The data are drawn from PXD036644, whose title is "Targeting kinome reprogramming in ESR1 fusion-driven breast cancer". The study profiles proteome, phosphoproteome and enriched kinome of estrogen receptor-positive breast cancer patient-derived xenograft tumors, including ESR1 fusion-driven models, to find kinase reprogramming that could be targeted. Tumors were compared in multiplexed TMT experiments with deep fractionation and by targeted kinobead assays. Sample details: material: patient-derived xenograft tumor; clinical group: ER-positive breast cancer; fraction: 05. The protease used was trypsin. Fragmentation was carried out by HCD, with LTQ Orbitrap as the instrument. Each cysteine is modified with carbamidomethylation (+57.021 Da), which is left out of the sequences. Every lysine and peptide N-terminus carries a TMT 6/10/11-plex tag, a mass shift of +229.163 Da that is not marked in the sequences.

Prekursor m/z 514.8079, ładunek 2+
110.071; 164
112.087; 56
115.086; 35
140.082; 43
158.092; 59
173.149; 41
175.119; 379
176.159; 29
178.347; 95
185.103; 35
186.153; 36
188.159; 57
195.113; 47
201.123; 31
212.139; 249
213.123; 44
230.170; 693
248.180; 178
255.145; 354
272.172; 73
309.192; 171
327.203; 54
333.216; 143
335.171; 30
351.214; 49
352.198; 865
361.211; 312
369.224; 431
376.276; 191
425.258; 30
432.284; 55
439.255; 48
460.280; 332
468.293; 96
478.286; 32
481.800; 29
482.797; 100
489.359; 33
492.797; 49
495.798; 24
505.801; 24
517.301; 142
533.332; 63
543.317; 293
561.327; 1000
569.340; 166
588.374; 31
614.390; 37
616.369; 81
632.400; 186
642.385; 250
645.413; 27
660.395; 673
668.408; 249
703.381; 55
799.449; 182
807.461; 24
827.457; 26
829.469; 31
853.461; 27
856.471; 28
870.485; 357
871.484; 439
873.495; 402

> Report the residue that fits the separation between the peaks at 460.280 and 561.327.
They sit 101.047 apart, and that matches threonine (T) (residue mass 101.048).

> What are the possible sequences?
1) MVTVPPR	high

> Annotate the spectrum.
112.087 = Imm-R-NH3; 158.092 = y1-NH3; 175.119 = y1; 195.113 = internal PP; 201.123 = internal VT; 230.170 = whole tag; 255.145 = y2-NH3; 272.172 = y2; 333.216 = a1; 351.214 = y3-H2O; 352.198 = y3-NH3; 361.211 = b1; 369.224 = y3; 432.284 = a2; 460.280 = b2; 468.293 = y4; 505.801 = prec-H2O++; 533.332 = a3; 543.317 = b3-H2O; 561.327 = b3; 569.340 = y5; 632.400 = a4; 642.385 = b4-H2O; 660.395 = b4; 668.408 = y6

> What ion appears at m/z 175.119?
m/z 175.119 is identified as y1, representing the last residue (R), charge 1+.

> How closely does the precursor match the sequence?
The error is -3.8 ppm, given a calculated m/z of 514.8098.

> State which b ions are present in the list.
b1, b2, b3 and b4.

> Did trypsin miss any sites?
No.